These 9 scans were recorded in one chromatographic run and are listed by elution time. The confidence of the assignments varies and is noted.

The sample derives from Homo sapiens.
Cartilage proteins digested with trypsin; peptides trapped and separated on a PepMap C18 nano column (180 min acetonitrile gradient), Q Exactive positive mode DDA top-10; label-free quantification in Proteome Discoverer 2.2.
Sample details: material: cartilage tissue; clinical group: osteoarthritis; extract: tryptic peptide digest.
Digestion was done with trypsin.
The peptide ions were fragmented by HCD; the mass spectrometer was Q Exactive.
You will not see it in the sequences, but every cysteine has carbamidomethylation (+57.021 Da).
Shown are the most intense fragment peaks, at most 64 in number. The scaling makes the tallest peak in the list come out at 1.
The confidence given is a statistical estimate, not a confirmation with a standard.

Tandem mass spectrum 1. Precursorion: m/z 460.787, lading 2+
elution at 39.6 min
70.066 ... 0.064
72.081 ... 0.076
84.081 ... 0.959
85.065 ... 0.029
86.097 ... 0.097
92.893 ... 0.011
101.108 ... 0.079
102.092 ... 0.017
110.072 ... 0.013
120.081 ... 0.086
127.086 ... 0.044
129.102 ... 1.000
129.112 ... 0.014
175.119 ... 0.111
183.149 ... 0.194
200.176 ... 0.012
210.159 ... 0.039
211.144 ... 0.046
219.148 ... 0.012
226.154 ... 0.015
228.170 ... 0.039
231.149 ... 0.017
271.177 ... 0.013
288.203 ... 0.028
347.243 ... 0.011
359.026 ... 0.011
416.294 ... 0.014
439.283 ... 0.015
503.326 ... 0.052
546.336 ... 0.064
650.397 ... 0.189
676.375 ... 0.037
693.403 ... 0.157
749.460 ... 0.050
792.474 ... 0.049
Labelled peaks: 175.119 is y1, 288.203 is y2, 546.336 is y4, 693.403 is y5, 792.474 is y6, 228.170 is b2, 271.177 is y2-NH3, 676.375 is y5-NH3, 210.159 is b2-H2O, 211.144 is b2-NH3, 101.108 is a1, 200.176 is a2, 347.243 is a3, 72.081 is immonium V, 84.081 is immonium K-NH3, 86.097 is immonium L/I, 120.081 is immonium F, 129.112 is immonium R
ID: KVFSK[+43.0058]LR
Certainty: more likely than not
Other possibilities: none in contention

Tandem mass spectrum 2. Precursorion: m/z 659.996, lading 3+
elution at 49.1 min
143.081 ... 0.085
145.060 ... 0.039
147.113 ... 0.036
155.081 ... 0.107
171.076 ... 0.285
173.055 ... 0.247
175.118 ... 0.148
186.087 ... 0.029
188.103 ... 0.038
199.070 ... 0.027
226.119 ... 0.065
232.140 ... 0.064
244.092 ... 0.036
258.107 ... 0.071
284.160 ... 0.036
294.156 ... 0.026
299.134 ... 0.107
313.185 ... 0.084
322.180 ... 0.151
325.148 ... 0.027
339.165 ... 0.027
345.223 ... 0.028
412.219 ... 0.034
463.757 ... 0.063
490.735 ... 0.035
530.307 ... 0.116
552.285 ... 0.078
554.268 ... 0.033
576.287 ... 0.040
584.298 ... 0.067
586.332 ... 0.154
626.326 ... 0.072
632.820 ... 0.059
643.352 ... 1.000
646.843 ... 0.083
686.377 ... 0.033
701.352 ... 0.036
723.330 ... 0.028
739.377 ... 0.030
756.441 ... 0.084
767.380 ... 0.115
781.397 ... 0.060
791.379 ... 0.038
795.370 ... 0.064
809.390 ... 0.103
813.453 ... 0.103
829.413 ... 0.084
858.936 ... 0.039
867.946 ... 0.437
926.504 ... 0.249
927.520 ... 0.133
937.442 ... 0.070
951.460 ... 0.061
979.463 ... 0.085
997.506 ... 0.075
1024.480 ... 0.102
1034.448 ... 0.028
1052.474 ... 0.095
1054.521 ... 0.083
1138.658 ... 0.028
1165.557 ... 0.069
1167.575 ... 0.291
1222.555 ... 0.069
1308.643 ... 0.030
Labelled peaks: 175.118 is y1, 232.140 is y2, 345.223 is y3, 530.307 is y5, 643.352 is y6, 322.180 is y6^2, 756.441 is y7, 813.453 is y8, 926.504 is y9, 463.757 is y9^2, 867.946 is y18^2, 173.055 is b2, 244.092 is b3, 554.268 is b6, 795.370 is b9, 1052.474 is b12, 1222.555 is b14, 626.326 is y6-NH3, 858.936 is y18-H2O^2, 145.060 is a2, 767.380 is a9, 1024.480 is a12, 143.081 is int P[+15.9949]G-CO, 155.081 is int PG, 171.076 is int P[+15.9949]G, 186.087 is int GQ, 226.119 is int GAP, 258.107 is int P[+15.9949]GS, 284.160 is int P[+15.9949]GL, 299.134 is int P[+15.9949]GQ, 412.219 is int LP[+15.9949]GQ, 552.285 is int PGRP[+15.9949]GA
ID: DGAPGRP[+15.9949]GAP[+15.9949]GSP[+15.9949]GLP[+15.9949]GQIGR
Certainty: more likely than not
Other possibilities: DGAP[+15.9949]GRPGAP[+15.9949]GSP[+15.9949]GLP[+15.9949]GQIGR (less likely)

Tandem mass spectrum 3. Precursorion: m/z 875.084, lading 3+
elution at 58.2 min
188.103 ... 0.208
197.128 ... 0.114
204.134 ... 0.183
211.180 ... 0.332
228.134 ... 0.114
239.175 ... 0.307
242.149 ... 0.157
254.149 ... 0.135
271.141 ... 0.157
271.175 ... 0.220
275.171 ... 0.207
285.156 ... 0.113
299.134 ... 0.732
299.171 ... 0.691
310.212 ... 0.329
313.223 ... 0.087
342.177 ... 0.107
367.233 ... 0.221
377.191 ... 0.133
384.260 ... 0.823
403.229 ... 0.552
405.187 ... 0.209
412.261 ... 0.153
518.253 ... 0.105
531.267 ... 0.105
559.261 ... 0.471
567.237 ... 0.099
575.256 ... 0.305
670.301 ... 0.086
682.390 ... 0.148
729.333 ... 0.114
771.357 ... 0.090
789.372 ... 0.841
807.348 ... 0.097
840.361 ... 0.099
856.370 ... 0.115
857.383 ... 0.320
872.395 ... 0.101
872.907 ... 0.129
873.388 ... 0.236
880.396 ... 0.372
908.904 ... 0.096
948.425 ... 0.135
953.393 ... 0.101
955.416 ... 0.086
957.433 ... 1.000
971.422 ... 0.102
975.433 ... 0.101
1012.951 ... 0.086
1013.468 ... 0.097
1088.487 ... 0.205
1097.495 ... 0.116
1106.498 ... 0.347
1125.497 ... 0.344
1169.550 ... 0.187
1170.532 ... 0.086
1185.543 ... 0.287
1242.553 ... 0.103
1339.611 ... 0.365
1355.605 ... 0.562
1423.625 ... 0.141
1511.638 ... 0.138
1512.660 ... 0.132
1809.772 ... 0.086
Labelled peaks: 204.134 is y2, 275.171 is y3, 403.229 is y5, 518.253 is y6, 789.372 is y9, 975.433 is y11, 1088.487 is y12, 1185.543 is y13, 1242.553 is y14, 1355.605 is y15, 880.396 is y19^2, 908.904 is y20^2, 957.433 is y21^2, 1106.498 is y24^2, 242.149 is b3, 299.171 is b4, 771.357 is y9-H2O, 948.425 is y21-H2O^2, 1012.951 is y22-NH3^2, 1097.495 is y24-H2O^2, 271.175 is a4, 299.134 is int P[+15.9949]GQ, 405.187 is int PP[+15.9949]GH, 559.261 is int PGPP[+15.9949]GH, 567.237 is int P[+15.9949]GPP[+15.9949]GE, 575.256 is int PP[+15.9949]GHP[+15.9949]G
ID: GLAGLP[+15.9949]GQPGPP[+15.9949]GHP[+15.9949]GPP[+15.9949]GEP[+15.9949]GTDGAAGK
Certainty: about even
Other possibilities: GLAGLP[+15.9949]GQPGP[+15.9949]P[+15.9949]GHPGPP[+15.9949]GEP[+15.9949]GTDGAAGK (less likely)

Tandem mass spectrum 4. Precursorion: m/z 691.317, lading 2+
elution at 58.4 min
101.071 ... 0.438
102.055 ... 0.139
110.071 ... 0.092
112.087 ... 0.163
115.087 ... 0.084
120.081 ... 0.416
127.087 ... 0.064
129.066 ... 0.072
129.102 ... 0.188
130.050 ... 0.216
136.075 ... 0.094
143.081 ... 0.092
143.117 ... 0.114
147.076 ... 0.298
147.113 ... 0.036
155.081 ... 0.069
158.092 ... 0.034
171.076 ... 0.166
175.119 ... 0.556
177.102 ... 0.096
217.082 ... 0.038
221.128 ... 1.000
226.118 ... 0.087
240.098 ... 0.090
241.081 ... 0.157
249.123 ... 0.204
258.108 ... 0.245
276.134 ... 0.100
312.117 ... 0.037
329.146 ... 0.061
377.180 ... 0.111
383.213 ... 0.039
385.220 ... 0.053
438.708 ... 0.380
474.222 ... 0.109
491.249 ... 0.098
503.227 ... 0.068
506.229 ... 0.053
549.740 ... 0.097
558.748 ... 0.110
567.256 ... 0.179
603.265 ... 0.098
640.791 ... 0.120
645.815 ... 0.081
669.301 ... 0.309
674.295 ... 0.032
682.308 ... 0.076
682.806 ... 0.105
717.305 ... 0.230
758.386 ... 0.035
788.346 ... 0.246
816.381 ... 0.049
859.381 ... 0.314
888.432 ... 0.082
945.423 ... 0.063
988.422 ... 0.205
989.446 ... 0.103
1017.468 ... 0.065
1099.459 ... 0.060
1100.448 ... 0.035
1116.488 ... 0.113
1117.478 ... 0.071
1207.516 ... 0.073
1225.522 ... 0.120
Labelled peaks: 175.119 is y1, 491.249 is y3, 438.708 is y7^2, 503.227 is y8^2, 567.256 is y9^2, 640.791 is y10^2, 249.123 is b2, 377.180 is b3, 1207.516 is b10, 158.092 is y1-NH3, 474.222 is y3-NH3, 603.265 is y4-NH3, 717.305 is y5-NH3, 788.346 is y6-NH3, 859.381 is y7-NH3, 988.422 is y8-NH3, 1116.488 is y9-NH3, 558.748 is y9-NH3^2, 221.128 is a2, 682.308 is p-H2O^2, 682.806 is p-NH3^2, 115.087 is int AA-CO, 143.081 is int AA, 240.098 is int QE-H2O, 258.108 is int QE, 276.134 is int FQ, 329.146 is int QEA, 101.071 is immonium Q, 102.055 is immonium E, 112.087 is immonium R-NH3, 120.081 is immonium F
ID: TFQEAANECRR
Certainty: almost certain
Other possibilities: none in contention
Modifications: only the fixed ones
Taxon: Homo sapiens
Cleavage: one end was not made by the enzyme
Order not fixed by the main ion series: A5-E8, C9-R10

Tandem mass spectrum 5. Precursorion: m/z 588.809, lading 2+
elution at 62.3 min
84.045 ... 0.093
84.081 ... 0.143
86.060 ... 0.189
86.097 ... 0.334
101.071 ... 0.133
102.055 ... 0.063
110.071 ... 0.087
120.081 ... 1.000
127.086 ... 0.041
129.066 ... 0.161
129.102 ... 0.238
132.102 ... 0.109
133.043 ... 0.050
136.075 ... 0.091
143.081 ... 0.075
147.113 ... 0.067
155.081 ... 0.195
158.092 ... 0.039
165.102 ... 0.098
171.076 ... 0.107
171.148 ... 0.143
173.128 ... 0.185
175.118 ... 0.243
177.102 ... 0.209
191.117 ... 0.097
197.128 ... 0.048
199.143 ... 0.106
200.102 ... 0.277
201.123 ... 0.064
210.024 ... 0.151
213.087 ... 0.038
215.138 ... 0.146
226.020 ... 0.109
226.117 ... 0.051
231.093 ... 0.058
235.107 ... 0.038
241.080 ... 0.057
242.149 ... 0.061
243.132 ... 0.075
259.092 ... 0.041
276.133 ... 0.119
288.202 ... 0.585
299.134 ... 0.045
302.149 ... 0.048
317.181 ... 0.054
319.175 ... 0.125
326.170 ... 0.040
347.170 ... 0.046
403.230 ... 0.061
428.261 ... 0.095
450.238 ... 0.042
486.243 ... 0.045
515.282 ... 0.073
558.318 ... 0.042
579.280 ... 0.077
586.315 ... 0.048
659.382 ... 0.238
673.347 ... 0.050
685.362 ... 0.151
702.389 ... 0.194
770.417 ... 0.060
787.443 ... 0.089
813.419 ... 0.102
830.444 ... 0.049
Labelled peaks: 175.118 is y1, 288.202 is y2, 403.230 is y3, 702.389 is y6, 830.444 is y7, 129.066 is b2, 200.102 is b3, 347.170 is b4, 158.092 is y1-NH3, 685.362 is y6-NH3, 813.419 is y7-NH3, 101.071 is a2, 319.175 is a4, 276.133 is int FQ, 84.045 is immonium Q-NH3, 86.097 is immonium L/I, 120.081 is immonium F
ID: AGAFQGAK[+43.0058]DLR
Certainty: highly likely
Other possibilities: none in contention
Modifications: carbamylation on K8
Taxon: Homo sapiens
Order not fixed by the main ion series: A1-G2, G6-K8

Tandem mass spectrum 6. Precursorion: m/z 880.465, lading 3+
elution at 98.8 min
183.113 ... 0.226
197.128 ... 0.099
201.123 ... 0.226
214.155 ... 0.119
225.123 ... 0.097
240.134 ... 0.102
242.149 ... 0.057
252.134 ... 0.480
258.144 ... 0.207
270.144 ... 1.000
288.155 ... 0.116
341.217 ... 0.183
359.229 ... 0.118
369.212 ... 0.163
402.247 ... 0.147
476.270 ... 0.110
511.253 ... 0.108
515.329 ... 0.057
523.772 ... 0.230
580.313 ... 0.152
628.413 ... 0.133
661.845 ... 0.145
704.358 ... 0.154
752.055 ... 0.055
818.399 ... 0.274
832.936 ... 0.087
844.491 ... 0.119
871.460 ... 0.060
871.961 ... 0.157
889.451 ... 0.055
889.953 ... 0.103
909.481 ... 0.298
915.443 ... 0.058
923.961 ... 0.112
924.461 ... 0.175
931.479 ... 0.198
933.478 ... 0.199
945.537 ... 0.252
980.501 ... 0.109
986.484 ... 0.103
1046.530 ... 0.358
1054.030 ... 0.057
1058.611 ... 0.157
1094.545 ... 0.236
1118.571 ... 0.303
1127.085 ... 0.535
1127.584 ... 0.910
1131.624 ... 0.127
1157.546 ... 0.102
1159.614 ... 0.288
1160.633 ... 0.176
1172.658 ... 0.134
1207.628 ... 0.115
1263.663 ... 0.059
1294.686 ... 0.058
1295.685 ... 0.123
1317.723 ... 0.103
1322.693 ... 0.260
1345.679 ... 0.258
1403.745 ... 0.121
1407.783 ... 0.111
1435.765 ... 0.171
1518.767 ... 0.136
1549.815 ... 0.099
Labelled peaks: 476.270 is y4, 704.358 is y6, 818.399 is y7, 931.479 is y8, 1094.545 is y9, 1207.628 is y10, 871.961 is y14^2, 1127.085 is y19^2, 201.123 is b2, 288.155 is b3, 1295.685 is b12, 258.144 is y2-H2O, 1118.571 is y19-NH3^2, 183.113 is b2-H2O, 270.144 is b3-H2O, 369.212 is b4-H2O, 511.253 is int PAINN[+0.9840], 1127.584 is y19^2 isotope
ID: ISSVPAINN[+0.9840]RLEHLYLNNNSIEK
Certainty: highly likely
Other possibilities: ISSVPAIN[+0.9840]NRLEHLYLNNNSIEK (less likely)
Modifications: deamidation on N9
Taxon: Homo sapiens
Order not fixed by the main ion series: I1-S2, P5-N9, R10-E12, S20-K23

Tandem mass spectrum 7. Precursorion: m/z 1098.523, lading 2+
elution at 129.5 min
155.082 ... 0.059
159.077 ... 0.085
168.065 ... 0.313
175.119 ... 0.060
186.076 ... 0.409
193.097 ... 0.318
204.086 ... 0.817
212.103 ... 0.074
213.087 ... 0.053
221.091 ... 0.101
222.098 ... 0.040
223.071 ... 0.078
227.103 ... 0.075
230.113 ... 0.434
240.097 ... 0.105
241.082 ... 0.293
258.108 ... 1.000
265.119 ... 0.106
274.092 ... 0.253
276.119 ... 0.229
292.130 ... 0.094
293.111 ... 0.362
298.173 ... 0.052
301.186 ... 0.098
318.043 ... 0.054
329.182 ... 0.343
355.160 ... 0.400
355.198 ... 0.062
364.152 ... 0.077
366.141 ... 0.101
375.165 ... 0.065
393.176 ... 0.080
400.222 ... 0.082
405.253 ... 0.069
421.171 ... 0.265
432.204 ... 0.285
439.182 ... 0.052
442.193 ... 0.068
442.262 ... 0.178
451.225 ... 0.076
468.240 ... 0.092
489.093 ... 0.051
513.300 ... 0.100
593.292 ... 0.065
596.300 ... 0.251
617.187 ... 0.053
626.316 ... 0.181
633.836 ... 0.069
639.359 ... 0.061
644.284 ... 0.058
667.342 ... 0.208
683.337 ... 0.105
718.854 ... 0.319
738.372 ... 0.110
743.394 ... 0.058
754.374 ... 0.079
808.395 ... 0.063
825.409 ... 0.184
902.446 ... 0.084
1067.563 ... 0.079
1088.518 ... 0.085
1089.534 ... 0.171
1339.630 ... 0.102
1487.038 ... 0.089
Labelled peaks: 276.119 is y2, 439.182 is y3, 159.077 is b2, 230.113 is b3, 329.182 is b4, 442.262 is b5, 513.300 is b6, 1067.563 is b11, 258.108 is y2-H2O, 421.171 is y3-H2O, 212.103 is b3-H2O, 301.186 is a4, 1089.534 is p-H2O^2, 292.130 is int AGY, 355.160 is int PEQ, 364.152 is int AYE, 442.193 is int SPEQ, 596.300 is int PEQLQ, 667.342 is int PEQLQA
ID: TGAVIASPEQLQAAYEAGYEQ
Certainty: highly likely
Other possibilities: none in contention
Modifications: none
Taxon: Homo sapiens
Cleavage: one end was not made by the enzyme
Order not fixed by the main ion series: T1-G2, S7-L11, Q12-G18, E20-Q21

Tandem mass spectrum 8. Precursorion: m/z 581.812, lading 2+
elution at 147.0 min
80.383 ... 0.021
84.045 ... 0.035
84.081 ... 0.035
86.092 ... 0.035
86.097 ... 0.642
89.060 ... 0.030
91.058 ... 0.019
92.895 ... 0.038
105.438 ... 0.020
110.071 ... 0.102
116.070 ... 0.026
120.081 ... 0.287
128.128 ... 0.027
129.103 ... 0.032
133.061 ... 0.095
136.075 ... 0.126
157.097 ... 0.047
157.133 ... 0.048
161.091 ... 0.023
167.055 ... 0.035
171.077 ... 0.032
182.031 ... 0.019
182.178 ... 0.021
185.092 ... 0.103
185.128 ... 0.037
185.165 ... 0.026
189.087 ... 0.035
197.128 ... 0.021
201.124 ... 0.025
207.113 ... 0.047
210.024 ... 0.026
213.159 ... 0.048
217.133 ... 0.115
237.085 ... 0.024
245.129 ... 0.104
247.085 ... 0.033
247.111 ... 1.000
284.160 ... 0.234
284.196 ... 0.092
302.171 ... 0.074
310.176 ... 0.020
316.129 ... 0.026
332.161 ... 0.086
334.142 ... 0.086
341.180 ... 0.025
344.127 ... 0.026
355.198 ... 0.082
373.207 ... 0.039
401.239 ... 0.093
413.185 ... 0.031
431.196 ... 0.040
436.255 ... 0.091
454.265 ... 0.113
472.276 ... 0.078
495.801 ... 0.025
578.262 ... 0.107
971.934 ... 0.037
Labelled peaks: 247.111 is y2, 334.142 is y3, 431.196 is y4, 578.262 is y5, 189.087 is b2, 302.171 is b3, 401.239 is b4, 472.276 is b5, 316.129 is y3-H2O, 413.185 is y4-H2O, 171.077 is b2-H2O, 284.160 is b3-H2O, 454.265 is b5-H2O, 161.091 is a2, 157.097 is int PS-CO, 157.133 is int AI-CO, 185.092 is int PS, 185.128 is int AI, 185.165 is int IV-CO, 213.159 is int IV, 217.133 is int FP-CO, 245.129 is int FP, 284.196 is int IVA, 332.161 is int FPS, 86.097 is immonium L/I, 120.081 is immonium F
ID: STIVAIFPSPM
Certainty: almost certain
Other possibilities: none in contention
Modifications: none
Taxon: Homo sapiens
Cleavage: one end was not made by the enzyme
Order not fixed by the main ion series: S1-T2, P10-M11

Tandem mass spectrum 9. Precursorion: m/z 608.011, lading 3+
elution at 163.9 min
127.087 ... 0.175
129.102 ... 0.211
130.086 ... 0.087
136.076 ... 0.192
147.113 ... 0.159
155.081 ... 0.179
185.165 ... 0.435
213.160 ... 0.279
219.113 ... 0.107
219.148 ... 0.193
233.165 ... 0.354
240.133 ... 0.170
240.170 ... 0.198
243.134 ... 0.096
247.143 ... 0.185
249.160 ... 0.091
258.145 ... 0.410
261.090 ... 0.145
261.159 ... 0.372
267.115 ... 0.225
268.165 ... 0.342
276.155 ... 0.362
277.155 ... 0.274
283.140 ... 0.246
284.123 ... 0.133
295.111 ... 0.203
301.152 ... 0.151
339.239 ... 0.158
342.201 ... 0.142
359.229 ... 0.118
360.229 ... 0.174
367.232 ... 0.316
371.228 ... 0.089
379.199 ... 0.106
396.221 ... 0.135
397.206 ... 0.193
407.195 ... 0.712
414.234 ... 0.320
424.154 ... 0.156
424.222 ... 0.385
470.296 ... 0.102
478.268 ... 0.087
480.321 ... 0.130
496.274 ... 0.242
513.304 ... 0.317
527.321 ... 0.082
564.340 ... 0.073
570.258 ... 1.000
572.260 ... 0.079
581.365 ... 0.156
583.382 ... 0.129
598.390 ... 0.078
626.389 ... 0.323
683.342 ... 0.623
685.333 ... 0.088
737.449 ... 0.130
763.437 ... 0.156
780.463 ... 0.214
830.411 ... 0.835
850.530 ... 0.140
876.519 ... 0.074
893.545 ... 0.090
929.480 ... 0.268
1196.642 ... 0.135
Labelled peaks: 147.113 is y1, 276.155 is y2, 407.195 is y3, 570.258 is y4, 683.342 is y5, 830.411 is y6, 929.480 is y7, 1196.642 is y10, 213.160 is b2, 342.201 is b3, 513.304 is b4, 626.389 is b5, 780.463 is b7, 893.545 is b8, 129.102 is y1-H2O, 130.086 is y1-NH3, 258.145 is y2-H2O, 496.274 is b4-NH3, 763.437 is b7-NH3, 876.519 is b8-NH3, 185.165 is a2, 598.390 is a5, 127.087 is int PG-CO, 155.081 is int PG, 219.148 is int VF-CO, 233.165 is int FL-CO, 243.134 is int LE, 247.143 is int VF, 249.160 is int LY-CO, 261.090 is int ME, 261.159 is int FL, 267.115 is int YM-CO, 268.165 is int LPG, 277.155 is int LY, 283.140 is int EK[+43.0058]-H2O, 295.111 is int YM, 301.152 is int EK[+43.0058], 360.229 is int LVF, 367.232 is int PGLV, 396.221 is int LEK[+43.0058]-H2O, 414.234 is int LEK[+43.0058], 424.154 is int YME, 424.222 is int FLY, 527.321 is int LEK[+43.0058]L, 136.076 is immonium Y
ID: VLEK[+43.0058]LPGLVFLYMEK
Certainty: highly likely
Other possibilities: none in contention
Modifications: carbamylation on K4
Taxon: Homo sapiens
Order not fixed by the main ion series: V1-L2, P6-G7